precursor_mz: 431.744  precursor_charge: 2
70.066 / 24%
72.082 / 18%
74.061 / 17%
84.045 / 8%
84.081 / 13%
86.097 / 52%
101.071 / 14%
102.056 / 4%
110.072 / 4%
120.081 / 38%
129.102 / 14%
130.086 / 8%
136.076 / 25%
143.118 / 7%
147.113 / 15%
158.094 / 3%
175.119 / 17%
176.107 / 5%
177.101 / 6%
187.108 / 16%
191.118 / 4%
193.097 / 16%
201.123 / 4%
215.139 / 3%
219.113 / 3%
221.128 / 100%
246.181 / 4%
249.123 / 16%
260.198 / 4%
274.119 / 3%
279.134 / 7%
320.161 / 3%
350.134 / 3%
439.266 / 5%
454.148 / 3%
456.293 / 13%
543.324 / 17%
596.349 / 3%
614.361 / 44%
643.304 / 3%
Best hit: TFASPLAR (confident, 99%)
Modifications: none
Molecular formula: C39H63N11O11
Calculated monoisotopic mass: 861.4709 Da
Cleavages seen: 4 of 7
Neutral mass: 861.473 Da
Residues whose order the peaks leave open: T1-F2, P5-A7
Assignments: a2 221.128, imm. L/I 86.097, y6 614.361, imm. F 120.081, imm. P 70.066, y5 543.324, a1 74.061, y1 175.119, b2 249.123, y4 456.293, y4-NH3 439.266, internal FA-CO 191.118, internal FA 219.113, b3 320.161, y1-NH3 158.094, y6-H2O 596.349

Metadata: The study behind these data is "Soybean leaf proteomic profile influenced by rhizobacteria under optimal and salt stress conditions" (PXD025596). The sample was sourced from Glycine max. Experimental condition: material: leaf; setting: growth chamber, vermiculite; time: 28 days after planting. Digestion: trypsin. Instrument used: Q Exactive HF.